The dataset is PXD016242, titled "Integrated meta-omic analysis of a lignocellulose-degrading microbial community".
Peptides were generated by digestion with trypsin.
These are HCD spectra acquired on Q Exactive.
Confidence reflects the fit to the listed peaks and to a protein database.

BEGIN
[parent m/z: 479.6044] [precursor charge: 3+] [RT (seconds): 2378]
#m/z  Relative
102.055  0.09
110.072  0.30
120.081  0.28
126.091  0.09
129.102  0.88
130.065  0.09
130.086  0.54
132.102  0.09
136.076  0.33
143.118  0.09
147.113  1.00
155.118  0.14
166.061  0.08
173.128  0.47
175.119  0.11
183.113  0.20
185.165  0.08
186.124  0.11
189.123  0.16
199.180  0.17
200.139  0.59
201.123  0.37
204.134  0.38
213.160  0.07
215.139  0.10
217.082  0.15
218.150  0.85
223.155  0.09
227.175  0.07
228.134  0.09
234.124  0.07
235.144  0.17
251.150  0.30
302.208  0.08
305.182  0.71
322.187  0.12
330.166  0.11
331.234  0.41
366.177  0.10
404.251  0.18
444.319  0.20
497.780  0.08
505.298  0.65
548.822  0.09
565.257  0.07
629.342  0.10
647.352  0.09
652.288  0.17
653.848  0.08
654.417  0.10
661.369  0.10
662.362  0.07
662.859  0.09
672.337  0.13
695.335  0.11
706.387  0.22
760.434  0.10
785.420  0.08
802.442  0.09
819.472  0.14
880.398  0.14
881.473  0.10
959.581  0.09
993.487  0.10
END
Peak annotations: immonium E (102.055), y1-H2O (129.102), y1-NH3 (130.086), y1 (147.113), a2 (173.128), b2-H2O (183.113), y2-H2O (200.139), b2 (201.123), y2 (218.150), b3 (330.166), y3 (331.234), y4 (444.319), y9 2+ (497.780), y12-NH3 2+ (653.848), y12 2+ (662.362), y12 2+ iso1 (662.859), y8 (881.473), b9 (993.487)
Suggested sequence: LSELLGQEVILAK plus an aluminium ion in place of three protons (+23.958 Da), site not determined (confidence 0.90)
Source protein: Phosphoglycerate kinase (pgk, L7VTZ3); Position in protein: 84-96; Taxon: Thermoclostridium stercorarium; Observed mass: 1435.791 Da